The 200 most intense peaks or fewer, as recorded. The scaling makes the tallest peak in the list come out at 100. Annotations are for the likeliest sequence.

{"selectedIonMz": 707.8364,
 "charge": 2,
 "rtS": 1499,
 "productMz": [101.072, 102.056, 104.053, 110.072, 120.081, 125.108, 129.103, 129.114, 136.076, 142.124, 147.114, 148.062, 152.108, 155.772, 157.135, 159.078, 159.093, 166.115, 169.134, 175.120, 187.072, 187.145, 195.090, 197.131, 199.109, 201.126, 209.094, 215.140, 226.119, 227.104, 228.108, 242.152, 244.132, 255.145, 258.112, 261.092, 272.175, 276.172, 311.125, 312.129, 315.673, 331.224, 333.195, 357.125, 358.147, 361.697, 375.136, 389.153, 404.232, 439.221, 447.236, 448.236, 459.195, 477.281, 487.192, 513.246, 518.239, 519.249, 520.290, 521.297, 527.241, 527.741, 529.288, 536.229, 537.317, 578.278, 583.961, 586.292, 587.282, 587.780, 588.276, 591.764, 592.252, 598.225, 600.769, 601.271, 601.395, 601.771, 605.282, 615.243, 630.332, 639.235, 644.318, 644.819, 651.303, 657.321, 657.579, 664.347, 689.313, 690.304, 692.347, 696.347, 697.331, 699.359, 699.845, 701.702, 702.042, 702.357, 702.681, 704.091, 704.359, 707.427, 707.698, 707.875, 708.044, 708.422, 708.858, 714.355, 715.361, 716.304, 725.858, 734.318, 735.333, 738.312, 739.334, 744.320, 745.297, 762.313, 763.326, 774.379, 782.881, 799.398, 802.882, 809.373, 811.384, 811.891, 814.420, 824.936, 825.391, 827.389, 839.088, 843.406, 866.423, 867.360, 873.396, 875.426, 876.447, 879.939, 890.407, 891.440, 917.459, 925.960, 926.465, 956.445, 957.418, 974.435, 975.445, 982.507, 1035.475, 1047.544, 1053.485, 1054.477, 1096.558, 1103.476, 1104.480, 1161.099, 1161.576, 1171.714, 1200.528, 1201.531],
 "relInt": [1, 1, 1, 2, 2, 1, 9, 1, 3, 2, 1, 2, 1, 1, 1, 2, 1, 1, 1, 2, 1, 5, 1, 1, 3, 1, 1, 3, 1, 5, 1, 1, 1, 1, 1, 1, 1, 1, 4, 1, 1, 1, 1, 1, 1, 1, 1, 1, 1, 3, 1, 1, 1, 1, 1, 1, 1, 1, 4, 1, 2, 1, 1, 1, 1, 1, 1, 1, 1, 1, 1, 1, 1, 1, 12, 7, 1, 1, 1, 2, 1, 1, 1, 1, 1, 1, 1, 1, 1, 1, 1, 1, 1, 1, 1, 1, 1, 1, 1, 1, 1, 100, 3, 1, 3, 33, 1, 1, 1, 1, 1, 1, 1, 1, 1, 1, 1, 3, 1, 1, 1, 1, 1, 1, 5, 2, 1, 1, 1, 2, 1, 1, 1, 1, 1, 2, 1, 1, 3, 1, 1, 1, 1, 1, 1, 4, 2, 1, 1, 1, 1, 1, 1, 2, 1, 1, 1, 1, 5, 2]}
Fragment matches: 148.062 (y1 +E), 311.125 (y2 +Y), 439.221 (y3 +K), 586.292 (y4 +F), 714.355 (y5 +Q), 974.435 (y7 +ME), 1103.476 (y8 +E), 1200.528 (y9 +P), 600.769 (y9(2+)), 215.140 (b2 +LT), 591.764 (y9-18(2+)), 592.252 (y9-17(2+)), 197.131 (b2-18), 187.145 (a2), 358.147 (PEM internal), 389.153 (MEQ internal), 404.232 (QFK internal), 459.195 (TPEM internal), 487.192 (PEME internal), 615.243 (PEMEQ internal), 762.313 (PEMEQF internal), 101.072 (immonium Q), 102.056 (immonium E), 104.053 (immonium M), 120.081 (immonium F), 136.076 (immonium Y), 312.129 (y2+i), 601.271 (y9(2+)+i), 601.771 (y9(2+)+2i), 715.361 (y5+i), 975.445 (y7+i), 1104.480 (y8+i), 1201.531 (y9+i)
Proposed sequence: LTPEMEQFKYE
Conf.: confident, 99%
Modified residues: none; Protein match: Small acid-soluble spore protein, alpha/beta-type, conserved site (DEACI_0850, A0A8S0X0S5); Taxon: Acididesulfobacillus acetoxydans; Precursor neutral mass: 1413.658 Da; Specificity: one end was not made by the enzyme

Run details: Species sampled: Acididesulfobacillus acetoxydans. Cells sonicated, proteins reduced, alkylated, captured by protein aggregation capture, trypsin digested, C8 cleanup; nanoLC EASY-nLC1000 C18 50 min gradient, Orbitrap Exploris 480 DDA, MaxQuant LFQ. The proteins were cleaved with trypsin. The fragmentation method was HCD, and the measurements were made on Orbitrap Exploris 480.